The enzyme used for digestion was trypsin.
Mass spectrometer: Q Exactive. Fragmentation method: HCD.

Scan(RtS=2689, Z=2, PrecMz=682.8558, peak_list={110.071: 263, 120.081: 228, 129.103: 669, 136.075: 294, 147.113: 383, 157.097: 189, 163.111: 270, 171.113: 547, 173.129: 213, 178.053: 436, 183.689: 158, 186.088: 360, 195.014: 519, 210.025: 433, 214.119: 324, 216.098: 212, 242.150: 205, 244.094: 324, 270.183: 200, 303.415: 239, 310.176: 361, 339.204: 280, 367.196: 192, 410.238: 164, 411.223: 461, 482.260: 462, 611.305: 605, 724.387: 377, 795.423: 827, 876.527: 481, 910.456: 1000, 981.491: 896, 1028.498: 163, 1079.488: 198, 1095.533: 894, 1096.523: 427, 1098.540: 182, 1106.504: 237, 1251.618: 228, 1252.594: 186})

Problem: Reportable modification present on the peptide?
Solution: No modification to report.

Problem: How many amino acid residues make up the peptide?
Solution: 13 residues in total.

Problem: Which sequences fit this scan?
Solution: LGVNADAIEATYK - 0.99

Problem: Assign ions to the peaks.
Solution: 910.456 is y_8, 981.491 is y_9, 1095.533 is y_10, 795.423 is y_7, 129.103 is y_1-H2O, 611.305 is y_5, 171.113 is b_2, 482.260 is y_4, 411.223 is y_3, 147.113 is y_1, 724.387 is y_6, 310.176 is y_2, 186.088 is internal NA, 214.119 is internal VN, 136.075 is imm. Y, 1251.618 is y_12, 270.183 is b_3, 367.196 is b_4-NH3, 157.097 is internal GV

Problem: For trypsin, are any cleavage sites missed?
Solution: No site was missed.

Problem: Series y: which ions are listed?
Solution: y1, y2, y3, y4, y5, y6, y7, y8, y9, y10 and y12.